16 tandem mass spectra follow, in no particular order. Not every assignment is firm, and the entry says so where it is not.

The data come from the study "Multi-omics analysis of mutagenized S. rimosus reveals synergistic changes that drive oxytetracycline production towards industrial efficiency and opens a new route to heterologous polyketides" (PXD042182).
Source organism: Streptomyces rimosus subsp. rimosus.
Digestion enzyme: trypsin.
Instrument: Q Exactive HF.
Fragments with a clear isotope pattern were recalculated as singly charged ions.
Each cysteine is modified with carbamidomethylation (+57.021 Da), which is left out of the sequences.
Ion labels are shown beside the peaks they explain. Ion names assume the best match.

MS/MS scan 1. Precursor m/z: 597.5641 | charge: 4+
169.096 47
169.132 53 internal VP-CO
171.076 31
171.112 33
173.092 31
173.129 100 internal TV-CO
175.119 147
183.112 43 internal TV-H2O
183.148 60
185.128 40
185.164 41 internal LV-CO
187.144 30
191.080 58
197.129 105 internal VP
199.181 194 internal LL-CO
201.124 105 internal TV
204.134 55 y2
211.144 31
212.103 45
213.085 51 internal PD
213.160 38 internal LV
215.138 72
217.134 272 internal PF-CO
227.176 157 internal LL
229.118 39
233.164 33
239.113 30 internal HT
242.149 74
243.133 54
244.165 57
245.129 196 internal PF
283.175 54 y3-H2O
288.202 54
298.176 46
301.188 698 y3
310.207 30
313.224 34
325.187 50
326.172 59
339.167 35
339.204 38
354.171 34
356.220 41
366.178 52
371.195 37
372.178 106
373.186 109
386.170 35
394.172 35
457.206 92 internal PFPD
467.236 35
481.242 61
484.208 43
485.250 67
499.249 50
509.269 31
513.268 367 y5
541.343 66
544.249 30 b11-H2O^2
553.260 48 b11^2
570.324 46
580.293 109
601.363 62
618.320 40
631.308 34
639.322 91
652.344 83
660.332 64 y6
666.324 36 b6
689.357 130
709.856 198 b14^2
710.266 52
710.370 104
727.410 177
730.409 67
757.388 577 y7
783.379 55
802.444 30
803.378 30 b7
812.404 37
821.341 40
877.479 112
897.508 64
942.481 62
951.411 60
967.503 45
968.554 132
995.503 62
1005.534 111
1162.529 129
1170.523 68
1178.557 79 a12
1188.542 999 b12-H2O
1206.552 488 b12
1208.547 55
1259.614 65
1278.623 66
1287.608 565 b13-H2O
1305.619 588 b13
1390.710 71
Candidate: DSNHLVHTGSGTVLLVPFPDPGK - firm
Formula: C107H167N29O33; Mass error: -0.3 ppm; Cleavages seen: 11 of 22; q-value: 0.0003; Observed mass: 2386.227 Da

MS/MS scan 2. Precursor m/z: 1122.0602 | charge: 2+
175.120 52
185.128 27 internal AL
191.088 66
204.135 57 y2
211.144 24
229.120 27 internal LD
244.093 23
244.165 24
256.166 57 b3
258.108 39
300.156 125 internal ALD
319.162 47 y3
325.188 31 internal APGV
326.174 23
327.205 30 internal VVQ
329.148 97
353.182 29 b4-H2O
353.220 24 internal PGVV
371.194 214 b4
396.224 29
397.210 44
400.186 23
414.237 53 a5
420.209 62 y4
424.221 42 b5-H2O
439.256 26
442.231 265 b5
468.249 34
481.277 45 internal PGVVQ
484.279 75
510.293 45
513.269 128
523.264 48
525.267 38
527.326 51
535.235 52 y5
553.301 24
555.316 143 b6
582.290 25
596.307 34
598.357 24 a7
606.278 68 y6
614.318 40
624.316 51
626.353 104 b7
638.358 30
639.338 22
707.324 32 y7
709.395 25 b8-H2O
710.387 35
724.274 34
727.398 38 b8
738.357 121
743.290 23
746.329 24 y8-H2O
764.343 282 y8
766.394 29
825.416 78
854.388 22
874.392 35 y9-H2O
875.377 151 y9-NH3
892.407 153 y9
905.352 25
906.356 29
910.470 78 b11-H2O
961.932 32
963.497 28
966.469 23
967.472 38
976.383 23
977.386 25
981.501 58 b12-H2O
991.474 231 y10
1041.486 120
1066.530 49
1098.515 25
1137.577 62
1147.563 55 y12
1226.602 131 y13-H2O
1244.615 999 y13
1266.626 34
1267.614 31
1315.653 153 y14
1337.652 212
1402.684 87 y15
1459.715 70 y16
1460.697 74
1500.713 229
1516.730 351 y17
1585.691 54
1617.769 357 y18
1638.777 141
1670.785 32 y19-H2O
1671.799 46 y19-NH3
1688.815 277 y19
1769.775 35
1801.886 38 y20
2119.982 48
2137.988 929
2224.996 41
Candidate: AALDALATGGSAPGVVQGTADTDGK - firm
Formula: C93H155N27O37; Mass error: -0.8 ppm; Cleavages seen: 20 of 24; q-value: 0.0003; Observed mass: 2242.106 Da

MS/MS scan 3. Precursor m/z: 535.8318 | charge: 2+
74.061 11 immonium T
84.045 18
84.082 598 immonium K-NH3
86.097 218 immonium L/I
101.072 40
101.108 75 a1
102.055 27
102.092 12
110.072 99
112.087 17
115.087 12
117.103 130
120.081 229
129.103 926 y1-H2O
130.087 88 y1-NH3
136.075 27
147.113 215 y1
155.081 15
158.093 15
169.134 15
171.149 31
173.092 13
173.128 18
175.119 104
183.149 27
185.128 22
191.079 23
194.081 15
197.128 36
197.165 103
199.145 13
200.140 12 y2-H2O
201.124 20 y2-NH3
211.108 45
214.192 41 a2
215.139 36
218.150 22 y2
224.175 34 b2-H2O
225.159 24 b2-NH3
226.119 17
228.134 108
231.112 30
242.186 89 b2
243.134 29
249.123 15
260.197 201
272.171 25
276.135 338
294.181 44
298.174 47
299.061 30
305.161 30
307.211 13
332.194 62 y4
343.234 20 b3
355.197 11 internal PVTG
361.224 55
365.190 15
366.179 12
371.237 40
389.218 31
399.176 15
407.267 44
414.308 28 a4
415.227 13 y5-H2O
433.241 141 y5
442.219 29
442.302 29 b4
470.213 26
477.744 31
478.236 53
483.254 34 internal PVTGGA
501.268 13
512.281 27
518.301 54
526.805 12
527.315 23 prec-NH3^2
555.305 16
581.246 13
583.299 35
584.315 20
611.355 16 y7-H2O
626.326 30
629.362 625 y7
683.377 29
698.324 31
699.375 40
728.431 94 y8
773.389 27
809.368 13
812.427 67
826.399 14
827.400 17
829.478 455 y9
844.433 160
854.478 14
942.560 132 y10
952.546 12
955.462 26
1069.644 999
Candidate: KITVPVTGGAK - firm
Formula: C48H87N13O14; Mass error: -0.5 ppm; Cleavages seen: 8 of 10; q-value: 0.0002; Observed mass: 1069.649 Da

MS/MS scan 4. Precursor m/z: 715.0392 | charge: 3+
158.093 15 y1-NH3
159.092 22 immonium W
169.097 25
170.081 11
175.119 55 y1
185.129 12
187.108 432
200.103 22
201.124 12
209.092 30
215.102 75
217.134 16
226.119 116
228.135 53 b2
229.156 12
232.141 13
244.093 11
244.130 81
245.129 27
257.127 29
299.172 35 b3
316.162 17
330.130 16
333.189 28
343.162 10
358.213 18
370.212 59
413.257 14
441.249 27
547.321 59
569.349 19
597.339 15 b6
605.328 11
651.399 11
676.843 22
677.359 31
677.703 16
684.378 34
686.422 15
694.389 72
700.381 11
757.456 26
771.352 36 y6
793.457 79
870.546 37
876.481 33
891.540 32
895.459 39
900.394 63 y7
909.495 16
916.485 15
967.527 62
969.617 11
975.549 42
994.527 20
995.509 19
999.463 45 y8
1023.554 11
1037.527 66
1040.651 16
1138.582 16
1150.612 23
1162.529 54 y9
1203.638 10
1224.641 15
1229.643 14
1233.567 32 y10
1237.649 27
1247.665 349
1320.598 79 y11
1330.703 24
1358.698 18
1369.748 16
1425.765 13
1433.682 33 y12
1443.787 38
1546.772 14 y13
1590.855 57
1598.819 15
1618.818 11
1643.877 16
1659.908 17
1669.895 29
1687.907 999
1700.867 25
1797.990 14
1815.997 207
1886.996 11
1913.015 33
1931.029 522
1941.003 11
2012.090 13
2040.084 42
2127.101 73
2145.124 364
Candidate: VQAQVALLSAYVESGEWHR - good
Formula: C96H147N27O29; Mass error: +4.6 ppm; Cleavages seen: 11 of 18; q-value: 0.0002; Observed mass: 2142.096 Da

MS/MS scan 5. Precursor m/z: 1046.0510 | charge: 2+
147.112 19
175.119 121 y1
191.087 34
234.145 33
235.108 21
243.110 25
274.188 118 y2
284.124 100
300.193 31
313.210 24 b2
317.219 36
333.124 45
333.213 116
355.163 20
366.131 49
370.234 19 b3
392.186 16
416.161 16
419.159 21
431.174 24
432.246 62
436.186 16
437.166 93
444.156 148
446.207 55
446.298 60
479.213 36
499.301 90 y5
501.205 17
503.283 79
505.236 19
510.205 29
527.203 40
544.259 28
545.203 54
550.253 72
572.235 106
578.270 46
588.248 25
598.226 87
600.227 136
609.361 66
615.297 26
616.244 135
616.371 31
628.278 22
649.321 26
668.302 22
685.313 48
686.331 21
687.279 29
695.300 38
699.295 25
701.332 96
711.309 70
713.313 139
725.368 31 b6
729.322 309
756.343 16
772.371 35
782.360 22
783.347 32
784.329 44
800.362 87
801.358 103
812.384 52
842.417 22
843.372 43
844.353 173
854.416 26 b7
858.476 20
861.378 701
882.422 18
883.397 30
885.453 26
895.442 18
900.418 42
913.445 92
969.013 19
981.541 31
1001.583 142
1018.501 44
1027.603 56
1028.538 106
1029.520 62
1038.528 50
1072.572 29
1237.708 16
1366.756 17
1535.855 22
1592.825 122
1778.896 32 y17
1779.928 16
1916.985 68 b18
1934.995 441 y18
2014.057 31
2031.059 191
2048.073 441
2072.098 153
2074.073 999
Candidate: RRGEPEEVTPQALEAGPVR - good
Formula: C88H147N29O30; Mass error: +0.3 ppm; Cleavages seen: 8 of 18; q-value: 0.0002; Observed mass: 2090.087 Da

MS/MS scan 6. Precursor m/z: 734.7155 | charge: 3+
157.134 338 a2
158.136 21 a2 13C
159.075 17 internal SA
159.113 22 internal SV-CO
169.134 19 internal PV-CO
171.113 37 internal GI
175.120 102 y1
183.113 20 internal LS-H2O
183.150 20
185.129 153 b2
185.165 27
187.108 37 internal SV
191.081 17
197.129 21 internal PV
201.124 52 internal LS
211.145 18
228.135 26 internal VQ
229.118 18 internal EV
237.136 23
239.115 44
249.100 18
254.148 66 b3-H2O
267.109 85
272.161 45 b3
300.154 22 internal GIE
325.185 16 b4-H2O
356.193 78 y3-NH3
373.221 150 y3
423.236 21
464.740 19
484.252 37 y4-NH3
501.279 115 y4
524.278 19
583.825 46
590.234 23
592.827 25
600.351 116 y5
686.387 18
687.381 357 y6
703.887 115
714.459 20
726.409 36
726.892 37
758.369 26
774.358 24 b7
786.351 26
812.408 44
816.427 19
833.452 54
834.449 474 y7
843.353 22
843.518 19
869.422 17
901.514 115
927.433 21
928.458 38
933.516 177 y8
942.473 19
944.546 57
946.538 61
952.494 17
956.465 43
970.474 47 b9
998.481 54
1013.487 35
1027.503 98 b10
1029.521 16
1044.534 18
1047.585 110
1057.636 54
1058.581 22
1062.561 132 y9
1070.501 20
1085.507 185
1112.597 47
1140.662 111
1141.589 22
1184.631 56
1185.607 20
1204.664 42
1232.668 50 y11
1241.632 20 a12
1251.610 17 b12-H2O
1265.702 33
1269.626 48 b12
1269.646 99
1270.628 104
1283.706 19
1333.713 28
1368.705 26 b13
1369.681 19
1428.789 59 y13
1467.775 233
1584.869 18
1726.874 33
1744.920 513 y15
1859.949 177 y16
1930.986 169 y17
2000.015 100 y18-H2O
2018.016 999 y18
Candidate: ALSADCRPVGIEVFSVQPTR - firm
Formula: C95H156N28O30S; Mass error: -0.7 ppm; Cleavages seen: 15 of 19; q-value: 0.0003; Observed mass: 2201.125 Da

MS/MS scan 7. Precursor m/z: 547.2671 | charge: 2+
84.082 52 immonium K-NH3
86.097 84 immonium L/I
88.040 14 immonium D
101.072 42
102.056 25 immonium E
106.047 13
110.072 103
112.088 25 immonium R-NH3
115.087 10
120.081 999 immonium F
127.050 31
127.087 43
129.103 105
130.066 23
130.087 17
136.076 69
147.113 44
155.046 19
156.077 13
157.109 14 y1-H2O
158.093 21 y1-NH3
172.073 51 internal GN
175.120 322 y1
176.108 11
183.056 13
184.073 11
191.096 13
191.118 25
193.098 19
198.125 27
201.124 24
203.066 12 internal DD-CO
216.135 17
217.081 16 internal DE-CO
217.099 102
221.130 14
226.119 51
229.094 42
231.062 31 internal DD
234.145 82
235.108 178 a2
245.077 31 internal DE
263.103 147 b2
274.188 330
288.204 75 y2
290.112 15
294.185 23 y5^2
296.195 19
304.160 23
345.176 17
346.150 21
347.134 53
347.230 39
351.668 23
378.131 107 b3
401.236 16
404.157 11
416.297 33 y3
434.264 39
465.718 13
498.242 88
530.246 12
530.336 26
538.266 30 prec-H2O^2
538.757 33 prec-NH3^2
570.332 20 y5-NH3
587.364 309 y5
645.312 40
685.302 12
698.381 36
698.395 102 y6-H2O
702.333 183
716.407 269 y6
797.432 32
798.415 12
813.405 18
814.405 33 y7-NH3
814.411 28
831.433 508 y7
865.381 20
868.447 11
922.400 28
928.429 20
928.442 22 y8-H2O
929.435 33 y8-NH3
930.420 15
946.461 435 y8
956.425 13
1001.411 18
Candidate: FDDEGNKIR - firm
Formula: C46H72N14O17; Mass error: -0.3 ppm; Cleavages seen: 7 of 8; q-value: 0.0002; Observed mass: 1092.520 Da

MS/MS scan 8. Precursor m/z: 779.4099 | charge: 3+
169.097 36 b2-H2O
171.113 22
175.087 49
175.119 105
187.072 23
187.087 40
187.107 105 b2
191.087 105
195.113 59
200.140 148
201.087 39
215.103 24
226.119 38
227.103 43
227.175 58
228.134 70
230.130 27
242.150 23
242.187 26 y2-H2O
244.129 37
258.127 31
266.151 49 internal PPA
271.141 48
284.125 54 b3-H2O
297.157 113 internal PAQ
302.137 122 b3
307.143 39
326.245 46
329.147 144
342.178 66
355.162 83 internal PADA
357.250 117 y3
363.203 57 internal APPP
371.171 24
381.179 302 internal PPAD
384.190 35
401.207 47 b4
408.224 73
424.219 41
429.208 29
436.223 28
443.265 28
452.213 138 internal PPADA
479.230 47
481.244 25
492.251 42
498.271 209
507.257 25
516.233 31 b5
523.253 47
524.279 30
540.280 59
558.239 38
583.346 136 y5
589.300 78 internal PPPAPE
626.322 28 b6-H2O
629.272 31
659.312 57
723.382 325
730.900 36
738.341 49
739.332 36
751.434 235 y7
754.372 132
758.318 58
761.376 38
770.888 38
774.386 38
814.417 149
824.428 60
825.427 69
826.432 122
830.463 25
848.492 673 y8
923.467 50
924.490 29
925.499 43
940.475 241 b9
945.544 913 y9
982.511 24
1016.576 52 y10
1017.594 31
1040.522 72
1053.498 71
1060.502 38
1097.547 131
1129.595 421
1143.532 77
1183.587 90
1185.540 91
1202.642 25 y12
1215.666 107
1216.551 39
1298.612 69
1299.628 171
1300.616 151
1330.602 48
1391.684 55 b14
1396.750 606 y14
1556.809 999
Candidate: SVDVDKPAQPPADAPPPAPEPIK - firm
Formula: C105H166N26O34; Mass error: +0.8 ppm; Cleavages seen: 12 of 22; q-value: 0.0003; Observed mass: 2335.208 Da

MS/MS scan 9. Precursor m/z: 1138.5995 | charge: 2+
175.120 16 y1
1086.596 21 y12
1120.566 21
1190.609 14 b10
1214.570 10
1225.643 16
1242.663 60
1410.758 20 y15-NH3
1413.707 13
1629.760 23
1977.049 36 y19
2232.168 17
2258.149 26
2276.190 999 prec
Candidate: LADRYETEVIPGVTSVSAAAAR - tentative
Observed mass: 2275.184 Da

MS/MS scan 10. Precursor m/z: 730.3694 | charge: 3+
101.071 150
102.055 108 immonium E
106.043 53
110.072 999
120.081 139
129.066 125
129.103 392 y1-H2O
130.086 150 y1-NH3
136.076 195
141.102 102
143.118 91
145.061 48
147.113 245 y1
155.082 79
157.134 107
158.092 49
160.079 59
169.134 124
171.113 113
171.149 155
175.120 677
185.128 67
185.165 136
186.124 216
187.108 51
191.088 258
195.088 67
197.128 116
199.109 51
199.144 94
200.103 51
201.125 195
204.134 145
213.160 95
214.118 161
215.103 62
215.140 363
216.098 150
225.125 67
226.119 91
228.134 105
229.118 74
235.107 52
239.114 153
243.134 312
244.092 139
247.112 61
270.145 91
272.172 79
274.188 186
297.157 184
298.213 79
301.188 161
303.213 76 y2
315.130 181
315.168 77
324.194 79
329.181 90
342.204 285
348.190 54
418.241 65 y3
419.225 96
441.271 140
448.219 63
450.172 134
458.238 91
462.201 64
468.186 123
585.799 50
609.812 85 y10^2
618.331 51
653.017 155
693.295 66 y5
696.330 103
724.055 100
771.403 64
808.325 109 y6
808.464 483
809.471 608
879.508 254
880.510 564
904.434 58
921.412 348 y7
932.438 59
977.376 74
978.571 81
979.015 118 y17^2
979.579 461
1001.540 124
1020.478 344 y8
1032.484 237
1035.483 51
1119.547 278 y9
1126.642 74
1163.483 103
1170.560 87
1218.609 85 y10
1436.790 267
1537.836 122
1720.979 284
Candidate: MTEAAPKEIVVVLDCDDRK - good
Formula: C92H157N25O32S2; Mass error: -0.2 ppm; Cleavages seen: 10 of 18; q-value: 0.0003; Observed mass: 2188.086 Da

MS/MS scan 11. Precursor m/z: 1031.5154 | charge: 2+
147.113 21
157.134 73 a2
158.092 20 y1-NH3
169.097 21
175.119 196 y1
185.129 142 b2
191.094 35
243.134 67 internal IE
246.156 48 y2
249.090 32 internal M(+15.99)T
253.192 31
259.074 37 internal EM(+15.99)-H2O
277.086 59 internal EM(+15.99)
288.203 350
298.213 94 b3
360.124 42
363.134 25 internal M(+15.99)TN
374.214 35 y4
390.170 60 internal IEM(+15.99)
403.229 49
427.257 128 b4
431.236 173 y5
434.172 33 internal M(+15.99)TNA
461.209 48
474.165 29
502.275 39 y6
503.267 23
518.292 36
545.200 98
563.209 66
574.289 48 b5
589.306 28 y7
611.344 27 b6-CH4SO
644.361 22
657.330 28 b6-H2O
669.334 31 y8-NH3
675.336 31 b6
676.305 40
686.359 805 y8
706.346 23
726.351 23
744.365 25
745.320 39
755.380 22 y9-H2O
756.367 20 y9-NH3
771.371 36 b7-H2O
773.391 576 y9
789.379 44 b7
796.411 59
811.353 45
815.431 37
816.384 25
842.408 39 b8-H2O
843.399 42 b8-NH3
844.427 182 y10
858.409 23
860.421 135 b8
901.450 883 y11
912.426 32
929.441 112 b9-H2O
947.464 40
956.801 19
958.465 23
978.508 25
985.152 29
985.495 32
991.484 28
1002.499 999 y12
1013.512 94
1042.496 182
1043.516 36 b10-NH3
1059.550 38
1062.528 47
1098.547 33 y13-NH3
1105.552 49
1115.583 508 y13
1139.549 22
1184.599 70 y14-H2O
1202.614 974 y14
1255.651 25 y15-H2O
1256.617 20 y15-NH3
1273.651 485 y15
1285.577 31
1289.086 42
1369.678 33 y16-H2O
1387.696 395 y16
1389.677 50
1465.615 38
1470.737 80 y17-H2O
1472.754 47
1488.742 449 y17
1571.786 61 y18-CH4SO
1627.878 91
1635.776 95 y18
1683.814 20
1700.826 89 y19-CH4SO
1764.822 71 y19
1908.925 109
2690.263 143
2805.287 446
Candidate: ALIEM(+15.99)TNASLTGASPSAGGAAR - firm
Formula: C84H144N26O32S; Mass error: +0.1 ppm; Cleavages seen: 19 of 21; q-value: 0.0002; Observed mass: 2061.016 Da

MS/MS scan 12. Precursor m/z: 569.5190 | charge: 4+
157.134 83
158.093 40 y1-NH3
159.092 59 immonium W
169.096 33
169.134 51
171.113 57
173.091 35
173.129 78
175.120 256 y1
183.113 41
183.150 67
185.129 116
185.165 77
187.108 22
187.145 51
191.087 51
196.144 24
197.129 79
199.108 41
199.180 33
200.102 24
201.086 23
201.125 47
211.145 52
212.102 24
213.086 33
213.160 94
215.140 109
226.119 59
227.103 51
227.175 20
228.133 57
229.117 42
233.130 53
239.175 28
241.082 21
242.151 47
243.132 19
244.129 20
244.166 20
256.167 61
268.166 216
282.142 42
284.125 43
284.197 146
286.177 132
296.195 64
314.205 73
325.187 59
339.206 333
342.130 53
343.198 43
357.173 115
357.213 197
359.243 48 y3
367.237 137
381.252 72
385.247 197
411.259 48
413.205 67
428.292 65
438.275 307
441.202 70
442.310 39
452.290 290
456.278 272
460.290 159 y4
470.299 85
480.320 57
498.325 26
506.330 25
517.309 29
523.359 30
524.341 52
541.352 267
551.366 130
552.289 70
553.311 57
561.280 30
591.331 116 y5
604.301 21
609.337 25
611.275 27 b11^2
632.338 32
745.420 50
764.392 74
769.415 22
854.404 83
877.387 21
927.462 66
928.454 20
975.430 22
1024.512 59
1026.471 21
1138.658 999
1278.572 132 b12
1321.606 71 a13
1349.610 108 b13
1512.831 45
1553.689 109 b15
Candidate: FGWHAVEAAHDGAFGMMTALR - good
Formula: C102H147N29O27S2; Mass error: +0.3 ppm; Cleavages seen: 8 of 20; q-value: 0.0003; Observed mass: 2274.047 Da

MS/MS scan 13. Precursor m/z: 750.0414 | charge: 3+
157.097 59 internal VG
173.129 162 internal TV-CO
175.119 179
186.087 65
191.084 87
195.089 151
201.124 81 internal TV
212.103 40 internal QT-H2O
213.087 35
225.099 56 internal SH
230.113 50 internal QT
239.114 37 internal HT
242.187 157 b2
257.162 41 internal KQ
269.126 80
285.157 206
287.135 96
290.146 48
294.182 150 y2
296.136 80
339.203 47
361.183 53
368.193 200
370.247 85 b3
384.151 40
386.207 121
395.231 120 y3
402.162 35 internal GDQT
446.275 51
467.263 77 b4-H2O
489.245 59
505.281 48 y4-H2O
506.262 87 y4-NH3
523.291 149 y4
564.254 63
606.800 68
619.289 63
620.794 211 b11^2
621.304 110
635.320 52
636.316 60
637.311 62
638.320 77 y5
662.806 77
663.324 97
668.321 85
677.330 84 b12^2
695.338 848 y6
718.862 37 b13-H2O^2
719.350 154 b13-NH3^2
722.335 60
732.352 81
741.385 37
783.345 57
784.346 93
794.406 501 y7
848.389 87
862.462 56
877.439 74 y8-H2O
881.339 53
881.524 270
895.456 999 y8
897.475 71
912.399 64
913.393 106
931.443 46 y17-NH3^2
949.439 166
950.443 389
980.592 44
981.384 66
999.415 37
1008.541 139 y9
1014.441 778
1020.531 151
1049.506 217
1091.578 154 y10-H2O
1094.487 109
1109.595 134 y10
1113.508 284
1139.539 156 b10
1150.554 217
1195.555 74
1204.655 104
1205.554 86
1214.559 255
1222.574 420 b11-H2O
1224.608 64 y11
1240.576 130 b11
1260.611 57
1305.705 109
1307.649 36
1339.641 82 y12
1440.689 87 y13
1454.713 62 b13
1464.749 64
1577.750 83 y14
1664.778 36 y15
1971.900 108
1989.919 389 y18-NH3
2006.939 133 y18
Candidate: LKQDVSHTDDTITVGDQTFK - firm
Formula: C96H154N26O36; Mass error: +0.2 ppm; Cleavages seen: 16 of 19; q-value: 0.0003; Observed mass: 2247.102 Da

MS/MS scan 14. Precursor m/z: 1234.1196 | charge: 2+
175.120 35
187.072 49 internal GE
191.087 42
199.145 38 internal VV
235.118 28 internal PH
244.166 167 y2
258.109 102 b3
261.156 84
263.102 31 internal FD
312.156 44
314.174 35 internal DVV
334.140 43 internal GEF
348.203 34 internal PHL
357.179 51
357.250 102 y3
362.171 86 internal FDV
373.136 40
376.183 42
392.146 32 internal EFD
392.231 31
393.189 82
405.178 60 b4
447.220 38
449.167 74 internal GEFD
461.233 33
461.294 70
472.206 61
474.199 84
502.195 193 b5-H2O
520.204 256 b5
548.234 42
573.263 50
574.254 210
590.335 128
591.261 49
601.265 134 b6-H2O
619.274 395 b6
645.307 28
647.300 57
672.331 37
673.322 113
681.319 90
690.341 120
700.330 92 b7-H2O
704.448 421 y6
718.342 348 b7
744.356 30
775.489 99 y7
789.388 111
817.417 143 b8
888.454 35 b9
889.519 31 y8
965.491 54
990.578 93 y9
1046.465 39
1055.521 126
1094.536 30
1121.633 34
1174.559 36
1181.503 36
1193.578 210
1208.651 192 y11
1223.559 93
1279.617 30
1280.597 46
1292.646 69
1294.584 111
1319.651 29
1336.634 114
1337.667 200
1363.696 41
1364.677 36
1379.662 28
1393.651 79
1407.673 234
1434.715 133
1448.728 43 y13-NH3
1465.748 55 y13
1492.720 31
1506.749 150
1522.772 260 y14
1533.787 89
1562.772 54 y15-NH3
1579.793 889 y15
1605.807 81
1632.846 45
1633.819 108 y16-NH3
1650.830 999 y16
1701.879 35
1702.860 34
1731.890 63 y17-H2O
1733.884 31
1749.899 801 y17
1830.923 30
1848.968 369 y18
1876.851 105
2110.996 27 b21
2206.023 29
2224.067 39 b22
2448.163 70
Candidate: AGEFDVVVAGGQESMTNAPHLLPK - firm
Formula: C108H171N29O35S; Mass error: +1.4 ppm; Cleavages seen: 16 of 23; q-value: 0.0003; Observed mass: 2466.225 Da

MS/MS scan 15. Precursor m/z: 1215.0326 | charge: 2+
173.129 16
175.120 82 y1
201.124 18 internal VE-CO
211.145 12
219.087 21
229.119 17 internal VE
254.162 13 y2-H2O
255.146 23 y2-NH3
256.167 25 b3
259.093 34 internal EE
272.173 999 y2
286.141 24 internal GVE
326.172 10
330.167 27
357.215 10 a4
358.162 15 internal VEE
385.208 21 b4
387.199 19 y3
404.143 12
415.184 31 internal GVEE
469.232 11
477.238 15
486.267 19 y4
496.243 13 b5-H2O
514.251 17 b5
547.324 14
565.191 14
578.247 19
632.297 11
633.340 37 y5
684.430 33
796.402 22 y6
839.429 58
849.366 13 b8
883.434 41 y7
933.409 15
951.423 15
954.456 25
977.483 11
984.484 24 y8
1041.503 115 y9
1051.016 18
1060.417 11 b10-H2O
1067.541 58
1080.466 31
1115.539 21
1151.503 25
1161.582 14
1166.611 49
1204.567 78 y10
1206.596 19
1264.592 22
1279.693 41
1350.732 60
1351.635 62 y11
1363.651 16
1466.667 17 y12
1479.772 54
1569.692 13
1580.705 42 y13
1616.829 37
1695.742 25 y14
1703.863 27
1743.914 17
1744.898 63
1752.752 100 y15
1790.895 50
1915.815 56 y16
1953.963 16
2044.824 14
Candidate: VGVEEYGDNDFYGTSYFVDPR - firm
Formula: C110H149N25O38; Mass error: +0.5 ppm; Cleavages seen: 18 of 20; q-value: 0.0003; Observed mass: 2428.051 Da

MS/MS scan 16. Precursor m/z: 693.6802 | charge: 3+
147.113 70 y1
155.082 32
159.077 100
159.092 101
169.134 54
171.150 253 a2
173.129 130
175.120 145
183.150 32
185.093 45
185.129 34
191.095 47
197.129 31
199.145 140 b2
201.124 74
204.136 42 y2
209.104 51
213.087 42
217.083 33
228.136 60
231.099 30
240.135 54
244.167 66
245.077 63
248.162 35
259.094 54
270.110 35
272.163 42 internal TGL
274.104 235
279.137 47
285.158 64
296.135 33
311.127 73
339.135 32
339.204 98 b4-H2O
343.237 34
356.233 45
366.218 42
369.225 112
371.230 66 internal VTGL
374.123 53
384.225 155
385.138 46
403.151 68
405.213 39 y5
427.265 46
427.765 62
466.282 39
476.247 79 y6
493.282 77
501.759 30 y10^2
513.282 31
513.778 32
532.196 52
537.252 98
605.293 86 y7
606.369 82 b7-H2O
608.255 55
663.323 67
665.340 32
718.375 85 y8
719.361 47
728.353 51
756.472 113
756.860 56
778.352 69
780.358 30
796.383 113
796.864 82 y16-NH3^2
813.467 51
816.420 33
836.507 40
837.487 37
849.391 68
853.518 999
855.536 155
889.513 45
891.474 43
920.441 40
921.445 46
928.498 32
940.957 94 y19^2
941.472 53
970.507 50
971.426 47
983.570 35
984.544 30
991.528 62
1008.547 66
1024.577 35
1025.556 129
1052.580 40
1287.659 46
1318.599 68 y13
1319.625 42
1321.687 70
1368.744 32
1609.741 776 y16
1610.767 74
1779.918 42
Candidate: VVTGLPGHSNDFHLEAGGSGK - firm
Formula: C90H139N27O30; Mass error: +0.3 ppm; Cleavages seen: 10 of 20; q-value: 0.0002; Observed mass: 2078.019 Da